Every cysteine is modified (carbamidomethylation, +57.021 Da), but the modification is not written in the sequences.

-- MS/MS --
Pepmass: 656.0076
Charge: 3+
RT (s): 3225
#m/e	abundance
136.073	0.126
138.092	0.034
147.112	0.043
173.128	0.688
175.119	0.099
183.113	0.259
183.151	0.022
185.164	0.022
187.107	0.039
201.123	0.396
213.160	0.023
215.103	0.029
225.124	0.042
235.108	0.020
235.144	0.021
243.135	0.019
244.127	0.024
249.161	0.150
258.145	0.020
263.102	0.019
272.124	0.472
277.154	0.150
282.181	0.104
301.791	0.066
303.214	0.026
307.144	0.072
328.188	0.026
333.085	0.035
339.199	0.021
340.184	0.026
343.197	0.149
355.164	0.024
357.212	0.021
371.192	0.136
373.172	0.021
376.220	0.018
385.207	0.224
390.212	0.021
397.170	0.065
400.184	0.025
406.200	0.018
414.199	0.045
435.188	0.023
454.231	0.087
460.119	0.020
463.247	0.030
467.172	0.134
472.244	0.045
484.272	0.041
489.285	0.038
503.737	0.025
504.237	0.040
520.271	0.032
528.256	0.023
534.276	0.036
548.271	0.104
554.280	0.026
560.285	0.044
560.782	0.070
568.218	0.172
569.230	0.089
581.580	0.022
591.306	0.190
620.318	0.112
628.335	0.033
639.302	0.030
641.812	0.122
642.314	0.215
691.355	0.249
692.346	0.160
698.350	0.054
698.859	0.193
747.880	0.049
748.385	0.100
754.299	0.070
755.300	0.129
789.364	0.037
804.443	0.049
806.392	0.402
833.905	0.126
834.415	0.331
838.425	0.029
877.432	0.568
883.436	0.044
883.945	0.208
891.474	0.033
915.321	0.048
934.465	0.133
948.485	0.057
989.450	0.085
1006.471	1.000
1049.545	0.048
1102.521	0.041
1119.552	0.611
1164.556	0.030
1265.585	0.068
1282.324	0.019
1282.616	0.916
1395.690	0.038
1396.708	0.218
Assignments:
y1: 175.119
y2: 303.214
y3: 463.247
y4: 534.276
y5: 591.306
y6: 692.346
y7: 806.392
y8: 877.432
y9: 1006.471
y9++: 503.737
y10: 1119.552
y10++: 560.285
y11: 1282.616
y11++: 641.812
y12: 1395.690
y12++: 698.350
y13++: 747.880
y15++: 833.905
y16++: 883.436
b2: 201.123
b4: 357.212
b5: 472.244
y7-NH3: 789.364
y9-NH3: 989.450
y10-NH3: 1102.521
y11-NH3: 1265.585
b2-H2O: 183.113
b3-H2O: 282.181
b4-H2O: 339.199
b5-H2O: 454.231
a2: 173.128
int VI-CO: 185.164
int DV-CO: 187.107
int VI: 213.160
int DV: 215.103
int IE-H2O: 225.124
int IE: 243.135
int IY-CO: 249.161
int TVG: 258.145
int VGD: 272.124
int IY: 277.154
int DVI: 328.188
int VGDV: 371.192
int TVGD: 373.172
int VIY: 376.220
int GDVI: 385.207
imm. Y: 136.073
Best hit: VTVGDVIYIEANTGACKR
Match confidence: 99%
Modified residues: only the fixed ones; Formula: C84H140N24O28S; Monoisotopic mass: 1964.9990 Da; Share of listed intensity explained: 67%; Cleavages seen: 16 of 17; Source protein: RuvB-like helicase (SMACR_12785, A0A8S8ZS99); Residues: 186-203; Protein's organism: Sordaria macrospora; Precursor neutral mass: 1965.001 Da; Order not fixed by the main ion series: V1-T2
Probably mixed in: FDTGSIAMVTGGR (2+), giving b2 263.102, y6 620.318, y7 691.355, y9 891.474, y10 948.485, y12 1164.556

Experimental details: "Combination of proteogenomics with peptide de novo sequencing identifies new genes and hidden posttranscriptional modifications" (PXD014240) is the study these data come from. Taxon: Sordaria macrospora. Sample details: strain: R19027 (wild type); genotype: wild type; genome: PRJNA391581; material: mycelium; time: 7 days; medium: BMM liquid medium; method: trypsin digestion, pH 8. enzyme=trypsin.